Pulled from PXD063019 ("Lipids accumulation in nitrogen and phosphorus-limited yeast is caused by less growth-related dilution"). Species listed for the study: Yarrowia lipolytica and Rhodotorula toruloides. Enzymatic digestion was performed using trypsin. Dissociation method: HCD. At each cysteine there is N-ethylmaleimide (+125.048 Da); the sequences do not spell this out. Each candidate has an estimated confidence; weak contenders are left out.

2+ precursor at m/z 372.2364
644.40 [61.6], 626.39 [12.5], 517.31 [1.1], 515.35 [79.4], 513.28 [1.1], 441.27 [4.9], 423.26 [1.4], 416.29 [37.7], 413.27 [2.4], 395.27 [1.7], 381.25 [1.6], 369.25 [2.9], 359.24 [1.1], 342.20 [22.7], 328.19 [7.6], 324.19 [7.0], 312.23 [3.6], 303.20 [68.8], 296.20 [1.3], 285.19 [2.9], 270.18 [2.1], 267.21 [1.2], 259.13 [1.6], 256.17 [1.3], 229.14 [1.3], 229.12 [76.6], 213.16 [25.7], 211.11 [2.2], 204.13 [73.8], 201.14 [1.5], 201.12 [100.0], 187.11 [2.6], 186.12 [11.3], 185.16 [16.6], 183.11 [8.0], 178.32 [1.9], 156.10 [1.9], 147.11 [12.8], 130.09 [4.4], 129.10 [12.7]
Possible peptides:
#1 VEVLVGK (99%)
Formula: C34H62N8O10 | Share of listed intensity explained: 96% | Cleavages seen: 6 of 6 | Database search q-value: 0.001
Annotation:
644.40 [61.6] y_6, 626.39 [12.5] y_6-H2O, 517.31 [1.1] n/a, 515.35 [79.4] y_5, 513.28 [1.1] n/a, 441.27 [4.9] b_4, 423.26 [1.4] b_4-H2O, 416.29 [37.7] y_4, 413.27 [2.4] a_4, 395.27 [1.7] n/a, 381.25 [1.6] n/a, 369.25 [2.9] int. VLVG, 359.24 [1.1] n/a, 342.20 [22.7] int. EVL, 328.19 [7.6] b_3, 324.19 [7.0] int. EVL-H2O, 312.23 [3.6] int. VLV, 303.20 [68.8] y_3, 296.20 [1.3] n/a, 285.19 [2.9] y_3-H2O, 270.18 [2.1] int. LVG, 267.21 [1.2] n/a, 259.13 [1.6] n/a, 256.17 [1.3] n/a, 229.14 [1.3] n/a, 229.12 [76.6] b_2, 213.16 [25.7] int. VL, 211.11 [2.2] b_2-H2O, 204.13 [73.8] y_2, 201.14 [1.5] n/a, 201.12 [100.0] a_2, 187.11 [2.6] y_2-NH3, 186.12 [11.3] y_2-H2O, 185.16 [16.6] int. VL-CO, 183.11 [8.0] n/a, 178.32 [1.9] n/a, 156.10 [1.9] n/a, 147.11 [12.8] y_1, 130.09 [4.4] y_1-NH3, 129.10 [12.7] y_1-H2O